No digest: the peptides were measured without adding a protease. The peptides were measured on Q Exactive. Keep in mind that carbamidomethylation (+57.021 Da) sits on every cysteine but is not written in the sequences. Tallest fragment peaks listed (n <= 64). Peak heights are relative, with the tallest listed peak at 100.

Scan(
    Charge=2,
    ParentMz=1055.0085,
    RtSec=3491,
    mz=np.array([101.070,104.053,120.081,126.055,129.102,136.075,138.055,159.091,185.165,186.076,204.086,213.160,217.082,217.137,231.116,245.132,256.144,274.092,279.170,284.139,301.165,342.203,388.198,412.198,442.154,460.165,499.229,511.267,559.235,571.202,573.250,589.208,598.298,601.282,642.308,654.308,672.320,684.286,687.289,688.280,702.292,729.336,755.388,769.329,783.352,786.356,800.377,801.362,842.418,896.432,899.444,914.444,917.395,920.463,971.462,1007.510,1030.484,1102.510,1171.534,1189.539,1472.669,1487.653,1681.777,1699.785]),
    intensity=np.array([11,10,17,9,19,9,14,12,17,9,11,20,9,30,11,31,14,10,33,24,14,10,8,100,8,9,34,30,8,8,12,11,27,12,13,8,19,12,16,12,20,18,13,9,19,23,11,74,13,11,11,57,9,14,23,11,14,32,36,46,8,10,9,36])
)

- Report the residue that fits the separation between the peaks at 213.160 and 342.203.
  The residue matching the gap of 129.043 is glutamate (E), residue mass 129.043.

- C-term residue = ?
  Residue: phenylalanine (F).

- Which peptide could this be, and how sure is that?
  1) IVEGSDAEIGMSPWQVMLF [99%]

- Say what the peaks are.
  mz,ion
279.170,y2
920.463,y7
1007.510,y8
213.160,b2
342.203,b3
601.282,b6
672.320,b7
801.362,b8
914.444,b9
971.462,b10
1102.510,b11
1189.539,b12
1472.669,b14
1699.785,b16
654.308,b7-H2O
783.352,b8-H2O
896.432,b9-H2O
1171.534,b12-H2O
1681.777,b16-H2O
185.165,a2
217.137,int ML-CO
231.116,int VM
245.132,int ML
256.144,int PW-CO
284.139,int PW
412.198,int PWQ
499.229,int SPWQ
511.267,int PWQV
642.308,int PWQVM
755.388,int PWQVML
101.070,imm(Q)
104.053,imm(M)
120.081,imm(F)
159.091,imm(W)

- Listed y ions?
  y2, y7 and y8.

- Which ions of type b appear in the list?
  b2, b3, b6, b7, b8, b9, b10, b11, b12, b14 and b16.

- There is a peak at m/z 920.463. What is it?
  Identity of m/z 920.463: y7 - the last 7 residues (PWQVMLF), charge 1+.